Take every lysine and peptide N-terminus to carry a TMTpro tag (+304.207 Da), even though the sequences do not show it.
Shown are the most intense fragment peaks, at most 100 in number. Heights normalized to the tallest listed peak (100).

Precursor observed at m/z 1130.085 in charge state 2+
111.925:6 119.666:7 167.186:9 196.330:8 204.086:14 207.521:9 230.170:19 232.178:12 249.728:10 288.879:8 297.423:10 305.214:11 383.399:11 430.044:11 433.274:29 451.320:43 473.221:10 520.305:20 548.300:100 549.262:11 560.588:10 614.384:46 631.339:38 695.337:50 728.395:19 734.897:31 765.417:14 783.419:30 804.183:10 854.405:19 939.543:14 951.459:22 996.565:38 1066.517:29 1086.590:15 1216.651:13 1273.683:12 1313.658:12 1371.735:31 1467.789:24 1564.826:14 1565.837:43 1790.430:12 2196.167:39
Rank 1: QDM(ox)PPPGGYGPIDYK (prob. 99%)
Modified residues: oxidation on M3 | Formula: C90[13C]14H157N19[15N]4O30S | Monoisotopic mass: 2258.1539 Da | Matched intensity: 50% | Bonds covered: 10 of 14 | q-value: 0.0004 | Protein: NADH dehydrogenase [ubiquinone] 1 alpha subcomplex subunit 13 (Ndufa13, Q9ERS2) | Location: 8-22 | Organism: Mus musculus | Residues whose order the peaks leave open: G8-Y9, P11-D13
Peaks accounted for:
m/z 305.214: tag ion
m/z 433.274: b1+
m/z 451.320: y1+
m/z 520.305: a2+
m/z 548.300: b2+
m/z 614.384: y2+
m/z 631.339: b3-CH4SO+
m/z 695.337: b3+
m/z 728.395: b4-CH4SO+
m/z 939.543: y5+
m/z 996.565: y6+
m/z 1216.651: y8+
m/z 1273.683: y9+
m/z 1467.789: y11+
m/z 1564.826: y12+

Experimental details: Origin (species): Mus musculus. The sample: strain: C57BL/6J; genotype: wild type; mixed in run: ages 6, 15, 24 and 30 months. Proteolysis: trypsin. The mass spectrometer was Orbitrap Fusion Lumos.